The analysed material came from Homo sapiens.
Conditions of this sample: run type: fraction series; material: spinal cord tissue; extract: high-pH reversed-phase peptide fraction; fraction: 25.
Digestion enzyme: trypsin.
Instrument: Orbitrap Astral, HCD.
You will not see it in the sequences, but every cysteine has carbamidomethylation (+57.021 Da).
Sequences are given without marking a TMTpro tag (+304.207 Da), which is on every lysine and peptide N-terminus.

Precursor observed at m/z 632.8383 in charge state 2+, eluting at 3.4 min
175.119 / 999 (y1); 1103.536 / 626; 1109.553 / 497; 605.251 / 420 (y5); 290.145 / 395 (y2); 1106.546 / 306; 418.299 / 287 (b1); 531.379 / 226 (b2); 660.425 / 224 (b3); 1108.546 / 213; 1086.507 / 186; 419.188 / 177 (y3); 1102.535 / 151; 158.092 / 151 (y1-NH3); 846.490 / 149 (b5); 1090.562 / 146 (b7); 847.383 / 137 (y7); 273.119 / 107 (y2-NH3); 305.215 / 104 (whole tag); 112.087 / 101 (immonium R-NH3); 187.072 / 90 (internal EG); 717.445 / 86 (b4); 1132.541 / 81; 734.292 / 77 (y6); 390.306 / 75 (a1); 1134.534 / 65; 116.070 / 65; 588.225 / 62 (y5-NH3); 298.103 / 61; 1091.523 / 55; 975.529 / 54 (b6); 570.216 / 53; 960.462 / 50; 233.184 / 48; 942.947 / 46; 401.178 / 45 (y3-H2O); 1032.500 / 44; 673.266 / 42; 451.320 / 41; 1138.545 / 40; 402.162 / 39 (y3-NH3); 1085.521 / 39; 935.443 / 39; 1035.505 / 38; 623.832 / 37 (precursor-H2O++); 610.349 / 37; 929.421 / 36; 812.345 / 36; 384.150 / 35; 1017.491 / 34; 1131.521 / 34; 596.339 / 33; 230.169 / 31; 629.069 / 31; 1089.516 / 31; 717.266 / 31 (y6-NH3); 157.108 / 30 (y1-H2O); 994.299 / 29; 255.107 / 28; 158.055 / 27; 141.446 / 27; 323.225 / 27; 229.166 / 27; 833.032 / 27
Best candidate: LLEGEEN[+0.9840]R (99%)
Mass error: -0.9 ppm | Matched intensity: 56% | Cleavages seen: 7 of 7 | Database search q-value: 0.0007 | Source protein: Glial fibrillary acidic protein (GFAP, P14136) | Protein positions: 369-376 | Species: Homo sapiens | Order not fixed by the main ion series: none